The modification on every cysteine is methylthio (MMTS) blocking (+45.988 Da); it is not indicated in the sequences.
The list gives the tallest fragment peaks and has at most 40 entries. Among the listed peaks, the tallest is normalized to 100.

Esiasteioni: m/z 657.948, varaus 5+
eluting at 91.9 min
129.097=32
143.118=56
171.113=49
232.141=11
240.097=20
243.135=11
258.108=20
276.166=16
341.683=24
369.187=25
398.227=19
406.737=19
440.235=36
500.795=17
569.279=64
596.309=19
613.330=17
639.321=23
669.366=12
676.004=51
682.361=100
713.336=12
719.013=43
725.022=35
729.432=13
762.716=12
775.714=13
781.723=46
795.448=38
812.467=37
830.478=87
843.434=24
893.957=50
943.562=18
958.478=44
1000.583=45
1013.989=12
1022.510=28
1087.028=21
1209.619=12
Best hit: VAFKPVSTIGLEQETSNFKGEDIILEAHGR - 99%
PTMs: none
Elemental formula: C146H233N39O47
Monoisotopic mass: 3284.7041 Da
Explained intensity: 83%
Cleavages seen: 17 of 29
Residues whose order the peaks leave open: V1-A2, F3-S7, S16-F18, G20-I23, A27-H28, G29-R30
Fragment matches:
232.141	y2
440.235	y4
569.279	y5
682.361	y6
341.683	y6 2+
795.448	y7
398.227	y7 2+
1209.619	y11
669.366	y12 2+
843.434	y15 2+
893.957	y16 2+
596.309	y16 3+
958.478	y17 2+
639.321	y17 3+
1022.510	y18 2+
1087.028	y19 2+
725.022	y19 3+
762.716	y20 3+
781.723	y21 3+
171.113	b2
729.432	b7
830.478	b8
943.562	b9
1000.583	b10
500.795	b10 2+
1013.989	y18-NH3 2+
812.467	b8-H2O
406.737	b8-H2O 2+
143.118	a2
240.097	int(EQ-H2O)
243.135	int(LE)
258.108	int(EQ)

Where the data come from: Sampled organism(s): Paramecium triaurelia. Sample details: strain: 51; material: whole cells; time: about 1.5 h before onset of autogamy; extract: anti-FLAG immunoprecipitation. Digestion: trypsin. Acquired on LTQ Orbitrap Elite.